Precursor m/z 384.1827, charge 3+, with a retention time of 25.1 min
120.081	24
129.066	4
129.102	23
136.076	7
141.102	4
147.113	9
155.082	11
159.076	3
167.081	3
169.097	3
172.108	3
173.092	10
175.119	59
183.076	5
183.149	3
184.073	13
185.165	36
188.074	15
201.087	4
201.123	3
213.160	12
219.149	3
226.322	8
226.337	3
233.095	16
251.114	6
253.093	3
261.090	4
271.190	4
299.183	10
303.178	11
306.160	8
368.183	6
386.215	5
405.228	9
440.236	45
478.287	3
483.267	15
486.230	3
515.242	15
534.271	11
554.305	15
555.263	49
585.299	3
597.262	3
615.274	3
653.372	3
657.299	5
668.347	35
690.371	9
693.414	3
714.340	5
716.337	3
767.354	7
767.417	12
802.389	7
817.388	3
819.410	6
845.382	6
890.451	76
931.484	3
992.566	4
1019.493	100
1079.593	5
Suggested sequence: MEAEREVMR 0.99
Modified residues: none | Elemental formula: C45H79N15O16S2 | Precursor mass error: -0.7 ppm | Bond coverage: 8 of 8 | From protein: Complexin-1 (Cplx1, P63041) | Protein positions: 55-63 | Precursor neutral mass: 1149.526 Da
Fragment annotation:
y1	175.119
a2	233.095
b2	261.090
y2	306.160
y3	405.228
int EAER	486.230
y4	534.271
y5	690.371
y6-NH3	802.389
a7	817.388
y6	819.410
b7	845.382
y7	890.451
y8	1019.493
Likely also present: IVAPPGGR, charge 2, m/z 383.73; its peaks: b2 213.160, y4 386.215, y5 483.267, y6 554.305, y7 653.372

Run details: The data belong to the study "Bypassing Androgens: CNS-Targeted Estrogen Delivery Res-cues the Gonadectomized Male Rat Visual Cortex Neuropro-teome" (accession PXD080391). The biological material was derived from Rattus norvegicus. Recorded for this sample: strain: Brown Norway; material: visual cortex; treatment: orchiectomy. Digestion was done with trypsin. Recorded on Orbitrap Exploris 480.